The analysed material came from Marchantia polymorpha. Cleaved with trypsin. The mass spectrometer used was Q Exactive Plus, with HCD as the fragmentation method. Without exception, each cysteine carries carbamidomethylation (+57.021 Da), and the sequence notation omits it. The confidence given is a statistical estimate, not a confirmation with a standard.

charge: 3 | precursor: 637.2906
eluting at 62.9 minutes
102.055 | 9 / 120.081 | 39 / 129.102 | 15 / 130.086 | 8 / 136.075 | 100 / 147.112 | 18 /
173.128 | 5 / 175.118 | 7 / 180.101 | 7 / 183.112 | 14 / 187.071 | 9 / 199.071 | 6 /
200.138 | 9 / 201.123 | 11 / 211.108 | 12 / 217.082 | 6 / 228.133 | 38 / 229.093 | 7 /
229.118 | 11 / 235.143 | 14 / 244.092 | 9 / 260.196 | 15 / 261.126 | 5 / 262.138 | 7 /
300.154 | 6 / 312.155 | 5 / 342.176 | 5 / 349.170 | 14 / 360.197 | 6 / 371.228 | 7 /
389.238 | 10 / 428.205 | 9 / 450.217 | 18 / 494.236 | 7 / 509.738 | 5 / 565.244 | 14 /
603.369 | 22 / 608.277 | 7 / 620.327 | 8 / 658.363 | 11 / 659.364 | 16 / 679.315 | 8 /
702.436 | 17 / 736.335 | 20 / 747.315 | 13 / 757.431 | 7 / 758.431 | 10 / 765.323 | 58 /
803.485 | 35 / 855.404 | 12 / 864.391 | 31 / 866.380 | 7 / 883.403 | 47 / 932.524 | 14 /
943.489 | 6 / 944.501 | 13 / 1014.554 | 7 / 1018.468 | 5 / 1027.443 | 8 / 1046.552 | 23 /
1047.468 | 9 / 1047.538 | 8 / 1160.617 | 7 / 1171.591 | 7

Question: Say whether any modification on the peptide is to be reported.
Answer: Negative.

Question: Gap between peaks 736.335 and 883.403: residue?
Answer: For a gap of 147.068, the match is phenylalanine (F), with residue mass 147.068.

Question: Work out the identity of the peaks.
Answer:
147.112,y1 +K
262.138,y2 +D
349.170,y3 +S
450.217,y4 +T
565.244,y5 +D
765.323,y7 +EA
864.391,y8 +V
244.092,b2 +DQ
494.236,b4 +LH
608.277,b5 +N
679.315,b6 +A
736.335,b7 +G
883.403,b8 +F
129.102,y1-H2O
130.086,y1-NH3
747.315,y7-H2O
866.380,b8-NH3
855.404,a8
187.071,AD internal
199.071,DT-H2O internal
201.123,VE-CO internal
211.108,VE-H2O internal
217.082,DT internal
229.118,VE internal
300.154,VEA internal
102.055,immonium E
120.081,immonium F
136.075,immonium Y

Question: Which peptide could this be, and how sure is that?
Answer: DQLHNAGFYVEADTSDK
Estimated confidence: 99%
Likely co-fragmented peptide: LNNETVTIELK (2+), giving b2 228.133, y2 260.196, b3 342.176, y3 389.238, y5 603.369, y6 702.436, y7 803.485, y8 932.524, y10 1160.617